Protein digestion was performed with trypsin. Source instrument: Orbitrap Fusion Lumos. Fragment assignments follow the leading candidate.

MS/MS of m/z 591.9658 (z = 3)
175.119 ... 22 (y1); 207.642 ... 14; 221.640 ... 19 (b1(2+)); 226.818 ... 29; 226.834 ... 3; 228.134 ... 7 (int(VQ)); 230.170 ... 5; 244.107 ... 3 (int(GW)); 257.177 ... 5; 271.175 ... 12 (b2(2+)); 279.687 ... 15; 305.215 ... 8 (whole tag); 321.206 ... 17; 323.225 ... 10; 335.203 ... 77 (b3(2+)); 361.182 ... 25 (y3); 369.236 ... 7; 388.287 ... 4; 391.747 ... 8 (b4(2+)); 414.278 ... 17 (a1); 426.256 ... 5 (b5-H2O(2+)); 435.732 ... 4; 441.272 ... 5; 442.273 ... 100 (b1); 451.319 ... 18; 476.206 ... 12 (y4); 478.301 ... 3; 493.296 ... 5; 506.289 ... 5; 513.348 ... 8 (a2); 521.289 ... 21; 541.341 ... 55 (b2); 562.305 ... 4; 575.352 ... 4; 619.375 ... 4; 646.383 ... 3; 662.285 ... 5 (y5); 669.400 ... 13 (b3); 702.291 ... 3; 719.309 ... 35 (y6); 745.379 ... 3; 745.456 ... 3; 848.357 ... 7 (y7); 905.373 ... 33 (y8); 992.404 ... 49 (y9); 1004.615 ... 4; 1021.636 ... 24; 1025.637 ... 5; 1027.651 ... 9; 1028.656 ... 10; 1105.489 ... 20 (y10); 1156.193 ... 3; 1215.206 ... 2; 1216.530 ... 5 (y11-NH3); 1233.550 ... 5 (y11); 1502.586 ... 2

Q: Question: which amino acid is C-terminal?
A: R, that is, arginine.

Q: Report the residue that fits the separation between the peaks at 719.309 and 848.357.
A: Here the gap is 129.048, a match for glutamate (E) with its residue mass of 129.043.

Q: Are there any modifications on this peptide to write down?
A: Yes: a TMTpro tag on the N-terminus.

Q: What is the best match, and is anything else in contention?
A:
* [TMTpro]-HVQLSGEGWDADR	almost certain

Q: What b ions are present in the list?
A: b1, b2, b3 and b4.

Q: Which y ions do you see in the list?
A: y1, y3, y4, y5, y6, y7, y8, y9, y10 and y11.

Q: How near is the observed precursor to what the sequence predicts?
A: Taking 591.9662 as the calculated m/z, the error equals -0.6 ppm.